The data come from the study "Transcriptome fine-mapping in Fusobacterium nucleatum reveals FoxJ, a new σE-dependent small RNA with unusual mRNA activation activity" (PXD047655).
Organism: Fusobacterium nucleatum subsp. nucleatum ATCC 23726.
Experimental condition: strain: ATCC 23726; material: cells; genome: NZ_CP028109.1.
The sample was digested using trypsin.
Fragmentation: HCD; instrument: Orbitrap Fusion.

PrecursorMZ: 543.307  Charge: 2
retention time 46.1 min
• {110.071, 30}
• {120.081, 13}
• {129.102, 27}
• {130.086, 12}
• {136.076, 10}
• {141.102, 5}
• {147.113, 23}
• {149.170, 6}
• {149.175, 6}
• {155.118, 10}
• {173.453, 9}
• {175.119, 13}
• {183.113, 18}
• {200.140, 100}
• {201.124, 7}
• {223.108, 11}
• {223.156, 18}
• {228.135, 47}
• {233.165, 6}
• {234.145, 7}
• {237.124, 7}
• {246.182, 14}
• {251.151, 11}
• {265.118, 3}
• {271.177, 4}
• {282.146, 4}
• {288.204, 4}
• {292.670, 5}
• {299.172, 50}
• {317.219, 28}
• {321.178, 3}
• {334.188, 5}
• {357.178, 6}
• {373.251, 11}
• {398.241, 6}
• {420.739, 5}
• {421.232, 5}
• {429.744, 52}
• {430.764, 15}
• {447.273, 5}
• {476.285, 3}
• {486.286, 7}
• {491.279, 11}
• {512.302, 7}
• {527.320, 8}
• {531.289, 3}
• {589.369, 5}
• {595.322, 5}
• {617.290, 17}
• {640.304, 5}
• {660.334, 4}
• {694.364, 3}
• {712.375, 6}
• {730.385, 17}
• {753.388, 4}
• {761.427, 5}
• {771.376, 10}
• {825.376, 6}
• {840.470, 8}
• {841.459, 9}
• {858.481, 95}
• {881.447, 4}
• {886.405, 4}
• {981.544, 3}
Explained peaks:
y1 +K	147.113
y2 +S	234.145
y3 +S	321.178
y7	761.427
y8 +P	858.481
y8 2+	429.744
y9 2+ +L	486.286
b2 +NL	228.135
y1-H2O	129.102
y1-NH3	130.086
y8-H2O	840.470
y8-NH3	841.459
y8-H2O 2+	420.739
y8-NH3 2+	421.232
a2	200.140
ID: NLPVRGQSSK 0.99
Modified residues: none
Explained intensity: 47%
Taxon: Fusobacterium nucleatum
Precursor neutral mass: 1084.599 Da
Order taken from the database: V4-Q7